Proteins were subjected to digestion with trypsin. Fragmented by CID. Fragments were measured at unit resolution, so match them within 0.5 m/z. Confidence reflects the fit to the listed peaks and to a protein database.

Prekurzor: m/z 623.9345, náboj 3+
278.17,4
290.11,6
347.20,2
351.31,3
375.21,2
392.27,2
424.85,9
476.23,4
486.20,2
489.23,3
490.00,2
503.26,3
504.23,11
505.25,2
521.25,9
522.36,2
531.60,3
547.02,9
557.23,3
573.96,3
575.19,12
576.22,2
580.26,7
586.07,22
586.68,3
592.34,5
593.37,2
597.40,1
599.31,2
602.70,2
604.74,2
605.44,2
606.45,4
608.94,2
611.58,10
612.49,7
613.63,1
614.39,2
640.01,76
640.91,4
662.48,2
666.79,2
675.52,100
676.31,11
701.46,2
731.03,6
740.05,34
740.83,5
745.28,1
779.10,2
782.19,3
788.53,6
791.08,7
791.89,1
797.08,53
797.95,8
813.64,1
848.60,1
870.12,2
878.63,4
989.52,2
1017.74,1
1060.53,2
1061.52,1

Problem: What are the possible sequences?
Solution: GGYNEAGEDEFPAKDDR
Est. probability: 0.99

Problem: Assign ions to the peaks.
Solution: 290.11 y2 | 701.46 y6 | 351.31 y6++ | 424.85 y7++ | 489.23 y8++ | 547.02 y9++ | 611.58 y10++ | 640.01 y11++ | 675.52 y12++ | 740.05 y13++ | 797.08 y14++ | 878.63 y15++ | 586.07 y15+++ | 278.17 b3 | 392.27 b4 | 521.25 b5 | 592.34 b6 | 791.08 b15++ | 375.21 b4-NH3 | 504.23 b5-NH3 | 575.19 b6-NH3 | 505.25 b5-NH3 iso1 | 522.36 b5 iso1 | 576.22 b6-NH3 iso1

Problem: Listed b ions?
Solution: b3, b4, b5, b6 and b15.

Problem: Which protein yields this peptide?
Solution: ABC-type glycerol-3-phosphate transport system, substrate-binding protein (SAMN02745229_03482, A0A1M6DAI9, Butyrivibrio fibrisolvens), residues 419 to 435.

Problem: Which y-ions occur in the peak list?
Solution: y2, y6, y7, y8, y9, y10, y11, y12, y13, y14 and y15.